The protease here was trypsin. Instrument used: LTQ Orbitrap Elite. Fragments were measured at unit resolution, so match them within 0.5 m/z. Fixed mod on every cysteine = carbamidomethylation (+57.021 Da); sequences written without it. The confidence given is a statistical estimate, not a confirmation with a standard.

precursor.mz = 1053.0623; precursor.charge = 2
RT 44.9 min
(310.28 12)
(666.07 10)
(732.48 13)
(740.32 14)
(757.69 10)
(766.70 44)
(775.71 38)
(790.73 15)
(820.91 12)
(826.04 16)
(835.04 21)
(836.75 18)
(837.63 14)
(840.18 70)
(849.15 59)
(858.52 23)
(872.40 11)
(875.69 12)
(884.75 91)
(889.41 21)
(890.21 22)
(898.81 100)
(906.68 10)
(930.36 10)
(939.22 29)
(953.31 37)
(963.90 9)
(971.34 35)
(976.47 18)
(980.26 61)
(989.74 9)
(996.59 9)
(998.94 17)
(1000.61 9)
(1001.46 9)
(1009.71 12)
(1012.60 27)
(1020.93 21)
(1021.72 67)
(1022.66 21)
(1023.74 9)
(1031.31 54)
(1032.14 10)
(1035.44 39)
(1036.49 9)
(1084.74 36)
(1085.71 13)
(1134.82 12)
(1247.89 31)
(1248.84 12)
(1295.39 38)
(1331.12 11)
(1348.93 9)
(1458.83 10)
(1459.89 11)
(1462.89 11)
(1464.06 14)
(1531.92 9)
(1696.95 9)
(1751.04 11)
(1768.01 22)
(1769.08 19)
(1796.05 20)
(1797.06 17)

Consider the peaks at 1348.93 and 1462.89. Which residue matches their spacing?
The gap is 113.96, which matches asparagine (N), residue mass 114.04.

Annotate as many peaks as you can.
| m/z | ion |
|---|---|
| 858.52 | y7 |
| 1084.74 | y9 |
| 1768.01 | y15 |
| 884.75 | y15++ |
| 953.31 | y16++ |
| 996.59 | y17++ |
| 906.68 | b8 |
| 1021.72 | b9 |
| 1134.82 | b10 |
| 1247.89 | b11 |
| 1348.93 | b12 |
| 1462.89 | b13 |
| 775.71 | b14++ |
| 1696.95 | b15 |
| 849.15 | b15++ |
| 1796.05 | b16 |
| 898.81 | b16++ |
| 980.26 | b17++ |
| 1751.04 | y15-NH3 |
| 875.69 | y15-H2O++ |
| 1531.92 | b14-H2O |
| 310.28 | y2 or a3 |
| 1022.66 | b9 iso1 |
| 1085.71 | y9 iso1 |
| 1248.84 | b11 iso1 |
| 1769.08 | y15 iso1 |
| 1797.06 | b16 iso1 |

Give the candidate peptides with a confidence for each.
LSHPPARFDLLTNSFVYK
Conf.: very high
Lower-ranked matches: -

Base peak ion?
The peak at m/z 898.81 belongs to b16++, i.e. the first 16 residues (LSHPPARFDLLTNSFV), charge 2+.